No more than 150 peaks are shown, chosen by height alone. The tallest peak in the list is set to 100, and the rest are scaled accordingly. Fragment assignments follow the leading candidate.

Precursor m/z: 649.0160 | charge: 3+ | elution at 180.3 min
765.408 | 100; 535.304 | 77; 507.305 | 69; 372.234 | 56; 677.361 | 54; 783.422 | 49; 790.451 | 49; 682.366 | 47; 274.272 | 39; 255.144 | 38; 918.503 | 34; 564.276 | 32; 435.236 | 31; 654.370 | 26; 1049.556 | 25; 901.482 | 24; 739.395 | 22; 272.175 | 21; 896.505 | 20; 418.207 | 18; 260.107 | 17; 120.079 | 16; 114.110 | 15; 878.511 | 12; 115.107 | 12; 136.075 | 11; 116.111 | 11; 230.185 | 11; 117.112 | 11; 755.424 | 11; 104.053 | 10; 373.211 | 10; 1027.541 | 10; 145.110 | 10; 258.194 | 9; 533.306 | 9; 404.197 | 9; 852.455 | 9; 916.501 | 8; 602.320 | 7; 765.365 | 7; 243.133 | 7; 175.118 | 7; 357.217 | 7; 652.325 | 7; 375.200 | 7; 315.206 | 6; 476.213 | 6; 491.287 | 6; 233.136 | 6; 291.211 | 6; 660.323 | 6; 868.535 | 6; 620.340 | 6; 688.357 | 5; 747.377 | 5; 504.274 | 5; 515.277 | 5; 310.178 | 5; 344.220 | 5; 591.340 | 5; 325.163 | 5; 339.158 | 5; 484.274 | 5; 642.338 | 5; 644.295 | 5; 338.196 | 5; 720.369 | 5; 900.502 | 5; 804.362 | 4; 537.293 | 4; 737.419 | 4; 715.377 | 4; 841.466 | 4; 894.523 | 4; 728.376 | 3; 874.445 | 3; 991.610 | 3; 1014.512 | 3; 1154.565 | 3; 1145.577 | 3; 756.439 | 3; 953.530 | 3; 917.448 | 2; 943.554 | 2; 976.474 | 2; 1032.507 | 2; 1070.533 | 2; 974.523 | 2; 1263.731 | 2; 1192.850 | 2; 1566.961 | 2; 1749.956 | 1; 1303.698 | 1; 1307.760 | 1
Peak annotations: 175.118 is y1+ | 272.175 is y2+ | 435.236 is y3+ | 564.276 is y4+ | 677.361 is y5+ | 790.451 is y6+ | 918.503 is y7+ | 1049.556 is y8+ | 258.194 is b1+ | 372.234 is b3+ | 535.304 is b4+ | 682.366 is b5+ | 783.422 is b6+ | 896.505 is b7+ | 1027.541 is b8+ | 255.144 is y2-NH3+ | 418.207 is y3-NH3+ | 660.323 is y5-NH3+ | 900.502 is y7-H2O+ | 901.482 is y7-NH3+ | 1032.507 is y8-NH3+ | 765.408 is b6-H2O+ | 507.305 is a4+ | 654.370 is a5+ | 755.424 is a6+ | 243.133 is int(IE) | 260.107 is int(MQ) | 484.274 is int(QIIE) | 104.053 is M immonium | 120.079 is F immonium | 136.075 is Y immonium | 145.110 is intact tag | 114.110 is reporter | 115.107 is reporter | 116.111 is reporter | 117.112 is reporter
Top hit: (itraq4)-LGGYFTIMQIIEYPR 99%
PTMs: an iTRAQ 4-plex tag on the N-terminus
Molecular formula: C89[13C]3H141N20[15N]O23S
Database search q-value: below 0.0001
Protein: Amino acid-binding protein (DN052_06045, A0A2W1KTL7)
Position in protein: 39-53
Taxon: Acidithiobacillus ferrooxidans
Observed mass: 1944.026 Da
Residues the ladder does not order: none

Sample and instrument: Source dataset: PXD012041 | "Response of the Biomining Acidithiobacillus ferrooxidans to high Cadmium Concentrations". The sample analysed here came from Acidithiobacillus ferrooxidans ATCC 53993. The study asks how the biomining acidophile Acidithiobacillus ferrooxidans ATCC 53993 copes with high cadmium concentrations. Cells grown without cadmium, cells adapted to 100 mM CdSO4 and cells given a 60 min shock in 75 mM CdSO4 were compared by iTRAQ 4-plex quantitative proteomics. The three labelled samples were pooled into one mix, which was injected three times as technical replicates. Conditions of this sample: strain: ATCC 53993; material: cells; itraq mix: control (114), adapted to 100 mM CdSO4 (115), 60 min shock in 75 mM CdSO4 (116). Digested with trypsin. Note that the instrument was TripleTOF 5600.